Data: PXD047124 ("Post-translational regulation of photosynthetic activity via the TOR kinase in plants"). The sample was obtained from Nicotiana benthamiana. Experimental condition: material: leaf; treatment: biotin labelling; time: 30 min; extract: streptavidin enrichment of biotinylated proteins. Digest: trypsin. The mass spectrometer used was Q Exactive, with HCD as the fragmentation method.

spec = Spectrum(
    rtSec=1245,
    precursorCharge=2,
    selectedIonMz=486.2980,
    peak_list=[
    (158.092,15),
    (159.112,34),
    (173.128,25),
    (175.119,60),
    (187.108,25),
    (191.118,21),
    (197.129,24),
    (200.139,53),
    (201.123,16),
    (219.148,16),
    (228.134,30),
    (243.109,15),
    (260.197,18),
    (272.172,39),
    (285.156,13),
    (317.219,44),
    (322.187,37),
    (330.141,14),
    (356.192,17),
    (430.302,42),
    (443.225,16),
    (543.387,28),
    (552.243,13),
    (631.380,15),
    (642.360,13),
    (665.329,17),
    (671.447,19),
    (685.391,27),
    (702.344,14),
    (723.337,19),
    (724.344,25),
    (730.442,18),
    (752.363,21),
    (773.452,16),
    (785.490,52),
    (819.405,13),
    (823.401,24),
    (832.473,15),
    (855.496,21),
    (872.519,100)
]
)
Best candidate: VSNQIIGLK (confident, 99%)
Formula: C43H78N12O13; Bond coverage: 7 of 8; Precursor neutral mass: 970.581 Da; Order not shown by the fragments: L8-K9
Fragment assignments: {"a2": 159.112, "b2": 187.108, "y2": 260.197, "y3": 317.219, "internal SNQ": 330.141, "internal NQI": 356.192, "y4": 430.302, "internal SNQI": 443.225, "y5": 543.387, "y6": 671.447, "y7": 785.490, "y8-17": 855.496, "y8": 872.519}